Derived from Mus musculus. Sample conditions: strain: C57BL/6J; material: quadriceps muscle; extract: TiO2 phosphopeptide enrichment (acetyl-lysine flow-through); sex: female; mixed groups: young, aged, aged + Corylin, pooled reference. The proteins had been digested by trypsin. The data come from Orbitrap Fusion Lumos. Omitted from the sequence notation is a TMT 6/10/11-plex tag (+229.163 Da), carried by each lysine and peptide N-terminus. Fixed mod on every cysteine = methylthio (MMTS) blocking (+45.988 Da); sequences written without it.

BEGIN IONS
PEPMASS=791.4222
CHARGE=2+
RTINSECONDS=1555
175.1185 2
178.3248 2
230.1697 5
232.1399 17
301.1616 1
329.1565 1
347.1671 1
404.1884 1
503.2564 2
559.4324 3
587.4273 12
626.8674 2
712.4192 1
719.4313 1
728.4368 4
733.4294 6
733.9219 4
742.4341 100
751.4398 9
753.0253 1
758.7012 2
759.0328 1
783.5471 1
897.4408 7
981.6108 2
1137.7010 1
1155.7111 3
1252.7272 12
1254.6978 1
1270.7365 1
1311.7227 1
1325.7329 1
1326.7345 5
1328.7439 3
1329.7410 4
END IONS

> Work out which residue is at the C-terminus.
R, arginine.

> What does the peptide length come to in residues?
10 residues in total.

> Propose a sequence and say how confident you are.
KPVS(ph)EVGDGR
Certainty: 99%
Also possible: -

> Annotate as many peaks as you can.
* 175.1185 = y1
* 230.1697 = whole tag
* 232.1399 = y2
* 329.1565 = y3-H2O
* 347.1671 = y3
* 404.1884 = y4
* 503.2564 = y5
* 559.4324 = a1
* 587.4273 = b1
* 626.8674 = b8-H3PO4^2+
* 742.4341 = prec-H3PO4^2+
* 783.5471 = b3
* 897.4408 = y9-H3PO4
* 981.6108 = b5-H3PO4
* 1137.7010 = b7-H3PO4
* 1252.7272 = b8-H3PO4

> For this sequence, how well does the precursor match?
Compared with the calculated m/z (791.4237), the error amounts to -1.9 ppm.